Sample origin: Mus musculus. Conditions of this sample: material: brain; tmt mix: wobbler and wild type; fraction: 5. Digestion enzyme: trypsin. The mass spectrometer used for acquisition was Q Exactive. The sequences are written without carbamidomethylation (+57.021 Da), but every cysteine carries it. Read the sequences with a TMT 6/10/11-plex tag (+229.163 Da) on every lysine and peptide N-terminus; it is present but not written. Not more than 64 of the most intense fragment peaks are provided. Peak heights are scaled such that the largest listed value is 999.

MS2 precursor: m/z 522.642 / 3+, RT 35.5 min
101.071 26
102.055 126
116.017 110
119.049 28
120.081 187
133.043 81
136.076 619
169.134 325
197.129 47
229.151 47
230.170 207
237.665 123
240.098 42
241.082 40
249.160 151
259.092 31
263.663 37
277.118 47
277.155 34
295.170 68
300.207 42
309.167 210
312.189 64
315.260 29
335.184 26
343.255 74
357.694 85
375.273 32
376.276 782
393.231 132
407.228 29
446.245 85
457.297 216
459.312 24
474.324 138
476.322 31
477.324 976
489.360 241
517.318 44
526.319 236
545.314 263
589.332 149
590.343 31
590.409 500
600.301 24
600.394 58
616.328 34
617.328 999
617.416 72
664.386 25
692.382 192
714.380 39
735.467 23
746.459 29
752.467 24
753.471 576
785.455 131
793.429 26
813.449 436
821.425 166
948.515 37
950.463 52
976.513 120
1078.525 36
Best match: INCPVYITK, probability 99%
Molecular formula: C66[13C]8H122N14[15N]2O18S
Calculated mass: 1564.9053 Da
Cleavages seen: 8 of 8
Species: Mus musculus
Neutral mass: 1564.904 Da
Order not shown by the fragments: none
Fragment annotation:
m/z 133.043: imm(C(cam))
m/z 136.076: imm(Y)
m/z 169.134: int. PV-CO
m/z 197.129: int. PV
m/z 230.170: tag ion
m/z 249.160: int. YI-CO
m/z 277.155: int. YI
m/z 315.260: a1
m/z 343.255: b1
m/z 376.276: y1
m/z 457.297: b2
m/z 459.312: y2-H2O
m/z 477.324: y2
m/z 589.332: a3
m/z 590.409: y3
m/z 600.301: b3-NH3
m/z 617.328: b3
m/z 714.380: b4
m/z 735.467: y4-H2O
m/z 753.471: y4
m/z 785.455: a5
m/z 813.449: b5
m/z 948.515: a6
m/z 976.513: b6